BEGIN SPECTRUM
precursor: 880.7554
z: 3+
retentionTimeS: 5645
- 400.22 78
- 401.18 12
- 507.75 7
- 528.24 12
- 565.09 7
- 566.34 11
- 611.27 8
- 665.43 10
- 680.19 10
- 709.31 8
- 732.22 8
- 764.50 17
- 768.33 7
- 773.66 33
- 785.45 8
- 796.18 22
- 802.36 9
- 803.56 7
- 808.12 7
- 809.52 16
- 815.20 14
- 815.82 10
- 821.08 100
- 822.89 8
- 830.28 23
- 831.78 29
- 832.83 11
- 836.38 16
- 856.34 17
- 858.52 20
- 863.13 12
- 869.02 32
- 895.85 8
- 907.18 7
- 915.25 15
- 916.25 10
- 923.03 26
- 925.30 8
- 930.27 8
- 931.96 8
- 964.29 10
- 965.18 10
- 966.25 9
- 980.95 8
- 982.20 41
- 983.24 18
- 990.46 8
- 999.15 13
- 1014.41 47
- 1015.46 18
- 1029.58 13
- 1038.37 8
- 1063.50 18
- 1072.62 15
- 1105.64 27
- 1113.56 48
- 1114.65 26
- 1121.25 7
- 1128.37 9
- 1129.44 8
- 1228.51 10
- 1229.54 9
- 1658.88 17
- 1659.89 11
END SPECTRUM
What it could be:
#1 [+229.1629]-ENLTDLVVDTDTLGEST[+79.9663]QPQR	very likely
#2 [+229.1629]-ENLTDLVVDTDTLGES[+79.9663]TQPQR	long shot
Localization is not certain.
Modified residues: a TMT 6/10/11-plex tag on the N-terminus and phosphorylation on T17 | Chemical formula: C104[13C]4H180N28[15N]O45P | Intensity explained: 65% | Bond coverage: 13 of 20 | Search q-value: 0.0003 | From protein: Mediator of DNA damage checkpoint protein 1 (MDC1, Q14676) | Organism: Homo sapiens | Observed mass: 2639.244 Da | Residues whose order the peaks leave open: E1-D5, D11-T12, P19-R21
Fragment assignments (best match): {"821.08": "b13-H2O++", "400.22": "y3", "1113.56": "b8", "1014.41": "b7", "982.20": "y8", "773.66": "b12++", "923.03": "b15++", "1114.65": "b8 M+1", "830.28": "b13++", "796.18": "y6", "858.52": "b14++", "1015.46": "b7 M+1", "983.24": "y8 M+1", "764.50": "y13++ or b12-H2O++", "1658.88": "b13", "915.25": "b6", "863.13": "y15++", "401.18": "y3 M+1", "528.24": "y4", "1659.89": "b13 M+1", "916.25": "b6 M+1", "964.29": "y8-H2O", "1228.51": "b9", "665.43": "b10++", "802.36": "b5", "1229.54": "b9 M+1", "709.31": "y5", "925.30": "y7", "611.27": "y5-H3PO4", "507.75": "b7++", "1121.25": "b18++", "907.18": "y7-H2O"}

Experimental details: This sample is of Homo sapiens origin. Sample details: strain: HEK293T; material: cells; extract: phosphopeptide enrichment (Fe-NTA); fraction: 4. Peptides were produced with trypsin as the protease. Recorded with CID fragmentation (instrument: Orbitrap Fusion Lumos). The fragment scans are low resolution (about ±0.5 m/z).